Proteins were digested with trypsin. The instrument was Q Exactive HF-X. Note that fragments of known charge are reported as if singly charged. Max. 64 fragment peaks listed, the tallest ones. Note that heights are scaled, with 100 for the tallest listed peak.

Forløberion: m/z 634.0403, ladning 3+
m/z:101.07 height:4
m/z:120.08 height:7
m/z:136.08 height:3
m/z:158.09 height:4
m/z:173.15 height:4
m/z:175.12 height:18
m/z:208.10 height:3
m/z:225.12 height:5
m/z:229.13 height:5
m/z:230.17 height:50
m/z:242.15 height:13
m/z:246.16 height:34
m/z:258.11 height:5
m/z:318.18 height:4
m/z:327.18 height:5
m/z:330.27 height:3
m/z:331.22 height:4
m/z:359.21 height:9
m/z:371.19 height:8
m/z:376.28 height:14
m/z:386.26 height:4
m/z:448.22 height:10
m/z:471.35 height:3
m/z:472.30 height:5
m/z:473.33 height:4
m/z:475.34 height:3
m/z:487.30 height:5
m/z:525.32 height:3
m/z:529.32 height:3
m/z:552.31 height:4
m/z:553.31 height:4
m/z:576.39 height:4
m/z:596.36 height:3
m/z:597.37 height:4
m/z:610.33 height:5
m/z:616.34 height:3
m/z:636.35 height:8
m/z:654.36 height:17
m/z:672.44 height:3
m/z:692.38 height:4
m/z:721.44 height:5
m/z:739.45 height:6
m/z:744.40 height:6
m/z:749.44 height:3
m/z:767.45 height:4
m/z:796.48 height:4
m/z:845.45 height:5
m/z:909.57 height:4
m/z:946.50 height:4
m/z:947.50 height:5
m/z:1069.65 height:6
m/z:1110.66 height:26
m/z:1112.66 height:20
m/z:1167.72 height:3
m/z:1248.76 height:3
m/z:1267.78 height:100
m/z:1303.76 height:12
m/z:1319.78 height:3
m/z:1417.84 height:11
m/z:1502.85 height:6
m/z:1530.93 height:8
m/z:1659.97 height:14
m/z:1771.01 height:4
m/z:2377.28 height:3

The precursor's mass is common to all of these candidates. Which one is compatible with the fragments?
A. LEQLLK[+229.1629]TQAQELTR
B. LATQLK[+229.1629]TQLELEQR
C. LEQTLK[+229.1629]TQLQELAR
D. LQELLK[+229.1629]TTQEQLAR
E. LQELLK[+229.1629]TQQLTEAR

D

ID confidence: 99%
Annotation: imm(Q) = 101.07, y1-NH3 = 158.09, y1 = 175.12, b2-NH3 = 225.12, y2-NH3 = 229.13, intact tag = 230.17, b2 = 242.15, y2 = 246.16, b3 = 371.19, y4 = 487.30, b5 = 597.37, y5 = 616.34, y6 = 744.40, y7 = 845.45, y8 = 946.50, y9 = 1303.76